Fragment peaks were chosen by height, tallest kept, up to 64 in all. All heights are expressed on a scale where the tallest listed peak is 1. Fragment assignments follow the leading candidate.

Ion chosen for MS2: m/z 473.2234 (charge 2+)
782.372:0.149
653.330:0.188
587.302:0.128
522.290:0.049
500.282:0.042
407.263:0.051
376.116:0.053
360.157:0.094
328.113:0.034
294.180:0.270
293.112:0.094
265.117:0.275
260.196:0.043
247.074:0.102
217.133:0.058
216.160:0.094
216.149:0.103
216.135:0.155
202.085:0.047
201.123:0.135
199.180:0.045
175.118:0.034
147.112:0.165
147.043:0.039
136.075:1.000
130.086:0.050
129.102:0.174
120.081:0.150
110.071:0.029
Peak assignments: 147.112 y1+ +K, 294.180 y2+ +F, 407.263 y3+ +I, 522.290 y4+ +D, 653.330 y5+ +M, 782.372 y6+ +E, 293.112 b2+ +YE, 129.102 y1-H2O+, 130.086 y1-NH3+, 265.117 a2+, 247.074 internal MD, 360.157 internal MDI, 376.116 internal EMD, 120.081 immonium F, 136.075 immonium Y
ID: YEMDIFK
Estimated confidence: 99%
Could also be: none
Modified residues: none
Formula: C44H64N8O13S
Bond coverage: 6 of 6
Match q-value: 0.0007
Protein match: DUF505 domain-containing protein (NAMH_1115, B9LA53)

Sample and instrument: The sample was taken from Nautilia sp. PV-1. Conditions of this sample: strain: PV-1; material: cells; genome: NZ_CP026530. Protein cleavage by trypsin. Measurements were performed with Q Exactive HF as the instrument.